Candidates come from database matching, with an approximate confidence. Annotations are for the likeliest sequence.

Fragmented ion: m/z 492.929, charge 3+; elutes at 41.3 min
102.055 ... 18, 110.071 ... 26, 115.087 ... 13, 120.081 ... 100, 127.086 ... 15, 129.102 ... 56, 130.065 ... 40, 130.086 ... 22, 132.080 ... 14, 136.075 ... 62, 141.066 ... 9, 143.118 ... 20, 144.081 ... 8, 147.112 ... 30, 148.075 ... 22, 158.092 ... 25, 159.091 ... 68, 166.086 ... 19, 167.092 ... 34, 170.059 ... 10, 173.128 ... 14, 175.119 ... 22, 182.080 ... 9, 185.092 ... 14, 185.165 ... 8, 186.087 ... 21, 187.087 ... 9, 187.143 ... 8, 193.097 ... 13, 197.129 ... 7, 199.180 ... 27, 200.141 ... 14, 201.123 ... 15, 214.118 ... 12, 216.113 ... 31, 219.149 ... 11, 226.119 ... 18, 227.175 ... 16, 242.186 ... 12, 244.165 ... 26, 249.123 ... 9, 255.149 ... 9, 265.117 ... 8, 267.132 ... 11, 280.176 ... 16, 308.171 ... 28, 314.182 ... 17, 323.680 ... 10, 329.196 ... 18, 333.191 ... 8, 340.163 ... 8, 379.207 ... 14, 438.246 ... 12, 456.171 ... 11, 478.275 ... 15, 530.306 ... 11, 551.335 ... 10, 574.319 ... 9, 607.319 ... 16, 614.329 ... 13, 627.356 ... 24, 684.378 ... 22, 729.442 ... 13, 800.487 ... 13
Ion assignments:
m/z 175.119: y1
m/z 530.306: y4
m/z 627.356: y5
m/z 314.182: y5²⁺
m/z 684.378: y6
m/z 308.171: b2
m/z 379.207: b3
m/z 478.275: b4
m/z 607.319: b5
m/z 158.092: y1-NH3
m/z 167.092: a1
m/z 280.176: a2
m/z 340.163: internal PQN
m/z 102.055: imm E
m/z 110.071: imm H
m/z 159.091: imm W
Top candidate: [+57.0215]-HLAVEWGPQNIR
Probability: 0.50
Could also be: H[+57.0215]LAVEWGPQNIR, 0.25; another sequence or form, 0.25
Same sequence; the site is what is uncertain.
Neutral mass: 1475.765 Da

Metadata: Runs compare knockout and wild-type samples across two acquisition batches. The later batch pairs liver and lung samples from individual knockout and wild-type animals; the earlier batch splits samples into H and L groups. Conditions of this sample: genotype: wild type; material: liver. Protease used: trypsin. For these spectra the fragmentation method was HCD.